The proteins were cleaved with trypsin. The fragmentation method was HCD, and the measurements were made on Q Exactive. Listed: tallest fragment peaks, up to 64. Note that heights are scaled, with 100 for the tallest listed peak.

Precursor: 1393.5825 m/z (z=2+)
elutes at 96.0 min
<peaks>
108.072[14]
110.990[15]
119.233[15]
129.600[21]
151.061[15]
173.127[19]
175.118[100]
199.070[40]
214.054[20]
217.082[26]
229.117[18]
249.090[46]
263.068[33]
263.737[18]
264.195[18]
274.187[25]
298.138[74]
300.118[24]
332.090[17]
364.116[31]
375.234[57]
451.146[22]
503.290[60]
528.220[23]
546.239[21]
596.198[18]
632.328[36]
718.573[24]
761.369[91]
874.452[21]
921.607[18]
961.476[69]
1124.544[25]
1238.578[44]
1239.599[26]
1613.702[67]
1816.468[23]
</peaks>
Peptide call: DTVETM(+15.99)DSYDPDYNYSIEEQTVR - confident, 99%
Elemental formula: C117H172N28O49S
Calculated mass: 2785.1549 Da
Precursor mass error: -1.6 ppm
Bonds covered: 13 of 22
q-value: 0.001
Precursor neutral mass: 2785.150 Da
Order not shown by the fragments: D1-T2, V3-T5, M6-D10, P11-Y13
Identified fragments:
175.118  y_1
199.070  b_2-H2O
217.082  b_2
229.117  VE internal
249.090  TM(+15.99) internal
263.068  M(+15.99)D internal
274.187  y_2
298.138  b_3-H2O
364.116  TM(+15.99)D internal
375.234  y_3
451.146  TM(+15.99)DS internal
503.290  y_4
528.220  b_5-H2O
546.239  b_5
632.328  y_5
761.369  y_6
874.452  y_7
961.476  y_8
1124.544  y_9
1238.578  y_10
1613.702  y_13